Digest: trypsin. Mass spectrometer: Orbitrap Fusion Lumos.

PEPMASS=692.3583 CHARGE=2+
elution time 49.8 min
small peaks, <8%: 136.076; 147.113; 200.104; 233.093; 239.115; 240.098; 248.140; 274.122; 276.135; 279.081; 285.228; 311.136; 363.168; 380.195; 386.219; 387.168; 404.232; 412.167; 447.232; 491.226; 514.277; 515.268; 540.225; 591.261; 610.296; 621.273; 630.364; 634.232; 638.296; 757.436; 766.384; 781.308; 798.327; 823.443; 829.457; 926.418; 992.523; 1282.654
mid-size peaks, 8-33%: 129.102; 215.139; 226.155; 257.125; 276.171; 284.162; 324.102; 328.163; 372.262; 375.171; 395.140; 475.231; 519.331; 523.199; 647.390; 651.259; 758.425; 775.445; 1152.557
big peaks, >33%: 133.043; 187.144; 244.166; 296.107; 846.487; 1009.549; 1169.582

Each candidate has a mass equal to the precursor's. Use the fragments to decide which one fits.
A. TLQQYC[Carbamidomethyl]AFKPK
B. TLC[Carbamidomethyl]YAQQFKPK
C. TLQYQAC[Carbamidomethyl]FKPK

The answer is TLC[Carbamidomethyl]YAQQFKPK, option B. b and y ions matched: 7 for A, 12 for B and 7 for C.

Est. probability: 0.99
Explained peaks: {"y1-H2O": 129.102, "C(cam) immonium": 133.043, "Y immonium": 136.076, "y1": 147.113, "a2": 187.144, "int. AQ": 200.104, "b2": 215.139, "y2-H2O": 226.155, "y2": 244.166, "int. QF-CO": 248.140, "int. QQ": 257.125, "int. LC[Carbamidomethyl]": 274.122, "int. QF": 276.135, "int. FK": 276.171, "int. C[Carbamidomethyl]Y-CO": 296.107, "int. C[Carbamidomethyl]Y": 324.102, "int. AQQ": 328.163, "int. YAQ": 363.168, "y3": 372.262, "b3": 375.171, "int. C[Carbamidomethyl]YA": 395.140, "int. QFK": 404.232, "int. AQQF": 475.231, "int. YAQQ": 491.226, "y4": 519.331, "int. C[Carbamidomethyl]YAQ": 523.199, "b5-H2O": 591.261, "b10-H2O++": 610.296, "y5-NH3": 630.364, "y5": 647.390, "y6-NH3": 758.425, "y6": 775.445, "y7-NH3": 829.457, "y7": 846.487, "y8-NH3": 992.523, "y8": 1009.549, "y9-NH3": 1152.557, "y9": 1169.582, "y10": 1282.654}